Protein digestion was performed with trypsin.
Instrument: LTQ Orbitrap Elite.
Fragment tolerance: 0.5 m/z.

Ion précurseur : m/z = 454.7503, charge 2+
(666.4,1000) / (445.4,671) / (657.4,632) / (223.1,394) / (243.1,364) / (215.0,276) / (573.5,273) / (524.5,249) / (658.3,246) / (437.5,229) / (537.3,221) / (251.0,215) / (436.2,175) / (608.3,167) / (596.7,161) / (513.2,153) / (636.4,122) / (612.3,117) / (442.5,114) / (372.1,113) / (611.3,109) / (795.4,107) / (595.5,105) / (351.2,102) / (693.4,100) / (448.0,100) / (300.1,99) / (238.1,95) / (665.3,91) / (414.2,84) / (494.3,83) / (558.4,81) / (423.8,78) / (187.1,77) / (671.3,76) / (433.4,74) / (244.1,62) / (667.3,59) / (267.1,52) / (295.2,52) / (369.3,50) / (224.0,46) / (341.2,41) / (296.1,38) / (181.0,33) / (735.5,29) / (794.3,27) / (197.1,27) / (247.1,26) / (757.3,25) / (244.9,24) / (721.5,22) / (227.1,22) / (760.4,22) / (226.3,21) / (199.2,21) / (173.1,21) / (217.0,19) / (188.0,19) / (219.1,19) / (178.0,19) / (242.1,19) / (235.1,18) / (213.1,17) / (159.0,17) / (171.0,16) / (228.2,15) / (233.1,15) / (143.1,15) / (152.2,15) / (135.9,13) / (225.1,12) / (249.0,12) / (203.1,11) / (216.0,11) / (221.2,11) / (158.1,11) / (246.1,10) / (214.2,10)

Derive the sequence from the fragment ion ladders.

For the precursor at m/z 454.7503 in charge state 2+, the neutral mass is 907.486 Da.

Starting from water plus a proton (19.018), the y series reads from the C-terminus:
y 181.0: +162.0 = residues not identified by this step
y 238.1: +57.1 = G
y 351.2: +113.1 = L/I
y 537.3: +186.1 = W
y 666.4: +129.1 = E
y 795.4: +129.0 = E
Last y ion to whole peptide (MH+): 113.1 = L/I

The b series goes from the N-terminus, and its starting value is a proton (1.007):
b2 243.1: +242.1 = maybe E + L/I, or K/Q + N; order not shown
b3 372.1: +129.0 = E
b5 671.3: +299.2 = maybe L/I + W; order not shown
Final b -> MH+ less water: 219.2 = residues not identified by this step

From these steps alone: LEEWLG<162.0>. Any L could be I.

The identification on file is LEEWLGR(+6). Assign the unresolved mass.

162.0 Da is R(+6), whose residues add up to 162.121.
The whole peptide comes to 907.486 Da, against 907.486 measured.

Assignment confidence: 99%
Identified fragments: y1+ = 181.0 | a2+ = 215.0 | y2+ = 238.1 | b2+ = 243.1 | y3+ = 351.2 | b3+ = 372.1 | precursor-H2O++ = 445.4 | y4+ = 537.3 | y5+ = 666.4 | y5+ M+1 = 667.3 | b5+ = 671.3 | y6+ = 795.4